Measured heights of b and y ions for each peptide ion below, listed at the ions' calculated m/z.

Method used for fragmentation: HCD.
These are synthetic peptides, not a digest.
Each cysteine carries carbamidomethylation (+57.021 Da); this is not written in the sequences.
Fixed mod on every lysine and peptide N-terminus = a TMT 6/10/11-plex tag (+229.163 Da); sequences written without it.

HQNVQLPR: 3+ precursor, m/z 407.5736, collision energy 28
136.589[1] [y2 2+]
175.119[8] [y1]
184.118[7] [b1 2+]
193.132[3] [y3 2+]
248.147[30] [b2 2+]
257.161[2] [y4 2+]
272.172[25] [y2]
305.169[100] [b3 2+]
306.695[2] [y5 2+]
354.703[27] [b4 2+]
363.716[2] [y6 2+]
367.229[49] [b1]
385.256[36] [y3]
418.732[14] [b5 2+]
475.274[1] [b6 2+]
495.288[18] [b2]
513.314[76] [y4]
609.331[18] [b3]
612.383[21] [y5]
708.399[7] [b4]
726.426[12] [y6]
836.458[1] [b5]

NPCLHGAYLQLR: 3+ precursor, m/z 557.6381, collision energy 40
175.119[28] [y1]
288.203[6] [y2]
344.213[70] [b1]
416.262[7] [y3]
426.223[20] [b5 2+]
441.266[7] [b2]
454.734[32] [b6 2+]
479.267[17] [y8 2+]
490.253[25] [b7 2+]
529.346[13] [y4]
571.784[14] [b8 2+]
601.297[78] [b3]
615.824[1] [y10 2+]
628.326[4] [b9 2+]
664.351[6] [y11 2+]
692.409[20] [y5]
714.381[46] [b4]
763.446[22] [y6]
820.468[100] [y7]
957.526[20] [y8]
1070.611[4] [y9]
1230.641[1] [y10]

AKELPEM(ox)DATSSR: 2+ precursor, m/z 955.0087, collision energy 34
175.119[16] [y1]
262.151[5] [y2]
301.207[9] [b1]
349.183[8] [y3]
450.231[4] [y4]
521.268[100] [y5]
563.847[2] [b6 2+]
636.295[6] [y6]
658.465[11] [b2]
694.878[4] [b8 2+]
730.397[4] [b9 2+]
780.921[4] [b10 2+]
783.330[7] [y7]
787.508[29] [b3]
804.909[7] [y12 2+]
867.953[2] [b12 2+]
900.592[32] [b4]
1009.425[10] [y9]
1122.510[5] [y10]
1126.687[9] [b6]
1388.750[8] [b8]

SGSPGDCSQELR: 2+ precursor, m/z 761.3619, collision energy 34
175.119[51] [y1]
288.203[63] [y2]
317.202[25] [b1]
374.224[18] [b2]
417.246[5] [y3]
461.256[70] [b3]
531.238[4] [y9 2+]
545.304[5] [y4]
615.330[11] [b5]
632.336[11] [y5]
730.357[83] [b6]
792.367[100] [y6]
890.388[22] [b7]
907.394[6] [y7]
964.415[8] [y8]
977.420[15] [b8]
1061.468[49] [y9]
1105.478[15] [b9]
1148.500[10] [y10]
1205.521[23] [y11]
1234.521[28] [b10]
1347.605[18] [b11]

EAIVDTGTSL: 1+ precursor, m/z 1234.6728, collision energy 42
219.134[1] [y2]
359.213[83] [b1]
430.250[100] [b2]
543.334[29] [b3]
642.402[5] [b4]
757.429[12] [b5]